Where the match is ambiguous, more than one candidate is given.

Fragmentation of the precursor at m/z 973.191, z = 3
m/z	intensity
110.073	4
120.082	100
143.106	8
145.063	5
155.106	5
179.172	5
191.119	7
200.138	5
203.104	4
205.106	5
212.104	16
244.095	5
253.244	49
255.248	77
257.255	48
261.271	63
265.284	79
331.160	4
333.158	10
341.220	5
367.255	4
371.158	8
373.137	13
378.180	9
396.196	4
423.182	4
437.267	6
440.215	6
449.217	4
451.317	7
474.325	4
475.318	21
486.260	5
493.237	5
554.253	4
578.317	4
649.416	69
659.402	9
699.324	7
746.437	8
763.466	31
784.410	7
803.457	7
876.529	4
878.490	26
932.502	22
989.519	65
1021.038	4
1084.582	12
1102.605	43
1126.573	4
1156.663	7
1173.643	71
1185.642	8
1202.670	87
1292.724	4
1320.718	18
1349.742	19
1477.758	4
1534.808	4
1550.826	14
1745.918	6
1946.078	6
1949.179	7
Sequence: (+304.21)-GLPSSGEGLAFFTFPNIDNPTK(+304.21) (99%)
Modifications: a TMTpro tag on the N-terminus and a TMTpro tag on K22 | Molecular formula: C122[13C]14H207N27[15N]4O39 | Calculated mass: 2916.5519 Da | Explained intensity: 57% | Observed mass: 2916.551 Da | Termini: one end was not made by the enzyme | Order taken from the database: G1-L2, P3-S4, F12-T13, P15-I17, P20-T21
Assigned peaks:
120.082,Imm-F
212.104,int. PN
244.095,int. GEG
440.215,int. PNID
451.317,y1
475.318,b2
554.253,int. PNIDN
649.416,y3
659.402,b4
746.437,b5
763.466,y4
803.457,b6
878.490,y5
932.502,b7
989.519,b8
1084.582,b9-H2O
1102.605,b9
1173.643,b10
1185.642,y8-NH3
1202.670,y8
1292.724,a11
1320.718,b11
1349.742,y9
1550.826,b13-H2O

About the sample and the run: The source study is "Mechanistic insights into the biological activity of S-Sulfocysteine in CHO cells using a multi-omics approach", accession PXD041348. The origin of the sample is Cricetulus griseus. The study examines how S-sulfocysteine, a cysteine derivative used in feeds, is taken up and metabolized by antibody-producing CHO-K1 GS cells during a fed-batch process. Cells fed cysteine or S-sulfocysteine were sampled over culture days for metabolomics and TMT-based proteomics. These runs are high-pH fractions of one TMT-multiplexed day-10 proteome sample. Conditions of this sample: run type: fraction series; strain: CHO-K1 GS; material: cells; extract: tryptic peptides, high pH reversed-phase fraction; fraction: fraction 4. The enzyme used for digestion was trypsin. Analysis was carried out on timsTOF Pro.